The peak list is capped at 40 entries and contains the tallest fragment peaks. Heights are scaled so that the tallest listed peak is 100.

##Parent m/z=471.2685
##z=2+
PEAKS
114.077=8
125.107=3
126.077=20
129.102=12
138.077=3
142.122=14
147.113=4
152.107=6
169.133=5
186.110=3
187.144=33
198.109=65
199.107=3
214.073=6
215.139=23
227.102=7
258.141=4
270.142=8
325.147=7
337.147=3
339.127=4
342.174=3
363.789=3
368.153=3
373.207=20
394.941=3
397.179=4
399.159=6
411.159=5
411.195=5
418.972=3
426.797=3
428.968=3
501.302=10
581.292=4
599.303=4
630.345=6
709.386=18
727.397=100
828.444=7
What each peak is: y6 727.397, a2 187.144, b2 215.139, y3 373.207, y6-H2O 709.386, y1-H2O 129.102, y4 501.302, internal PE 227.102, y7 828.444, y5 630.345, y2-H2O 258.141, y1 147.113, internal PEKPE 581.292, internal TP 199.107
Top hit: LTPEKPEK
Assignment confidence: near certain
Other contenders: none close
Chemical formula: C42H72N10O14 | Share of listed intensity explained: 56% | Bond coverage: 6 of 7 | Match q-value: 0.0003 | Protein: Small ribosomal subunit protein bS6 (rpsF, P73636) | Position in protein: 95-102 | Protein's organism: Synechocystis sp.

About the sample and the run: Source species: Synechocystis sp. PCC 6803. Sample conditions: strain: PCC 6803; material: cells; genotype: wild type with plasmid pVZ322S expressing Slr1079-3xFLAG; treatment: bait: Slr1079-3xFLAG; time: 24 h after rhamnose induction; medium: CD medium (high-density cultivation); extract: anti-FLAG co-immunoprecipitation eluate. Enzyme used for proteolysis: trypsin. Instrument for these spectra: Q Exactive HF. Charge deconvolution was applied to those fragments whose charge was readable.